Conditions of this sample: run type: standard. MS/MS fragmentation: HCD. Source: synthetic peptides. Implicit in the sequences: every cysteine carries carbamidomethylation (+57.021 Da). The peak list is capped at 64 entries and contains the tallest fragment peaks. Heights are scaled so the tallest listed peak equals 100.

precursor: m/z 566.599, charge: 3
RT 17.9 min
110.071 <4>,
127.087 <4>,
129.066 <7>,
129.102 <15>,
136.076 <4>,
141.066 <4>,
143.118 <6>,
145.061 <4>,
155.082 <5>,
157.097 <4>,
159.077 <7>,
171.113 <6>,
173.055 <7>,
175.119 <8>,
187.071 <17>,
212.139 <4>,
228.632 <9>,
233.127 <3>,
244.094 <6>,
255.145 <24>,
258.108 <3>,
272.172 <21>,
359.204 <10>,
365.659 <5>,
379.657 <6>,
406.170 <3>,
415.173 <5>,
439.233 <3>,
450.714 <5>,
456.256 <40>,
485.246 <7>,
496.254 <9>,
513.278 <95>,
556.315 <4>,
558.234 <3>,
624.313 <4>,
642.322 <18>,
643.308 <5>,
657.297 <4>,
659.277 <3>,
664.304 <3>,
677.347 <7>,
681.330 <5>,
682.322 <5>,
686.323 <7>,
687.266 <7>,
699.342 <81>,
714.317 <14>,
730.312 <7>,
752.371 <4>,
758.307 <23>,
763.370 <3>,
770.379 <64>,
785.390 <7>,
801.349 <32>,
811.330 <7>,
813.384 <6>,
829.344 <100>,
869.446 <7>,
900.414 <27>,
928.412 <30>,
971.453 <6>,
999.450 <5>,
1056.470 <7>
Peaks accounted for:
| m/z | ion |
|---|---|
| 175.119 | y1 |
| 272.172 | y2 |
| 359.204 | y3 |
| 456.256 | y4 |
| 228.632 | y4^2 |
| 513.278 | y5 |
| 642.322 | y6 |
| 699.342 | y7 |
| 770.379 | y8 |
| 869.446 | y9 |
| 677.347 | y14^2 |
| 763.370 | y16^2 |
| 173.055 | b2 |
| 687.266 | b7 |
| 758.307 | b8 |
| 379.657 | b8^2 |
| 829.344 | b9 |
| 415.173 | b9^2 |
| 928.412 | b10 |
| 999.450 | b11 |
| 1056.470 | b12 |
| 255.145 | y2-NH3 |
| 439.233 | y4-NH3 |
| 496.254 | y5-NH3 |
| 624.313 | y6-H2O |
| 681.330 | y7-H2O |
| 682.322 | y7-NH3 |
| 752.371 | y8-H2O |
| 811.330 | b9-H2O |
| 406.170 | b9-H2O^2 |
| 145.061 | a2 |
| 659.277 | a7 |
| 730.312 | a8 |
| 801.349 | a9 |
| 900.414 | a10 |
| 971.453 | a11 |
| 127.087 | GP-CO internal |
| 129.066 | AG internal |
| 143.118 | AV-CO internal |
| 155.082 | GP internal |
| 159.077 | GE-CO internal |
| 171.113 | AV internal |
| 187.071 | GE internal |
| 244.094 | GEG internal |
| 258.108 | AGE internal |
Plausible peptides:
1) DGGDGREAAVAGEGPSPR, probability 99%
Precursor neutral mass: 1696.775 Da